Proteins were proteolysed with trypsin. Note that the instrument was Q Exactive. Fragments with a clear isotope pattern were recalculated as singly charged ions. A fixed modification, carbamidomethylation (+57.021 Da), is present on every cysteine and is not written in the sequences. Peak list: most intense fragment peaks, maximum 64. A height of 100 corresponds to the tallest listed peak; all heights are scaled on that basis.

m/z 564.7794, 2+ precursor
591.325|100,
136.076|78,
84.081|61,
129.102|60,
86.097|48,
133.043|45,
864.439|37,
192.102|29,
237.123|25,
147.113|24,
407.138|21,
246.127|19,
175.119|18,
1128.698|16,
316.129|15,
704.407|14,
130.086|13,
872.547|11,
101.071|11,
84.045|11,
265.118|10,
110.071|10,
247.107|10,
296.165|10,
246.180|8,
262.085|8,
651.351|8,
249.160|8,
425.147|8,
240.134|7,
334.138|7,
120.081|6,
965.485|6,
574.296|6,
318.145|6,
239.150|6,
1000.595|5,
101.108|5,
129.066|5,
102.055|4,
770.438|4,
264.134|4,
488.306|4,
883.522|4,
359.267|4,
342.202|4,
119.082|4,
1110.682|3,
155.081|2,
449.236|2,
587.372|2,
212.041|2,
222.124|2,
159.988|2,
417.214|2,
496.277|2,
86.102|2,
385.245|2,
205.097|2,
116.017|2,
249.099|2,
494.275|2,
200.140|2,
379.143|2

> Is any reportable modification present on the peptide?
None.

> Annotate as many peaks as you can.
[(175.119, "y1 +R"), (494.275, "y4 +GYV"), (591.325, "y5 +P"), (296.165, "y5^2+"), (704.407, "y6 +L"), (864.439, "y7 +C"), (965.485, "y8 +T"), (265.118, "b2 +YT"), (425.147, "b3 +C"), (574.296, "y5-17"), (247.107, "b2-18"), (407.138, "b3-18"), (237.123, "a2"), (155.081, "PG internal"), (262.085, "TC internal"), (318.145, "PGY internal"), (417.214, "PGYV internal"), (86.097, "imm L/I"), (133.043, "imm C(cam)"), (136.076, "imm Y")]

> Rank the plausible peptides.
YTCLPGYVR
Certainty: secure, 99%
Competing matches: nothing close

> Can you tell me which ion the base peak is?
Peak m/z 591.325 -> y5: the last 5 residues (PGYVR), charge 1+.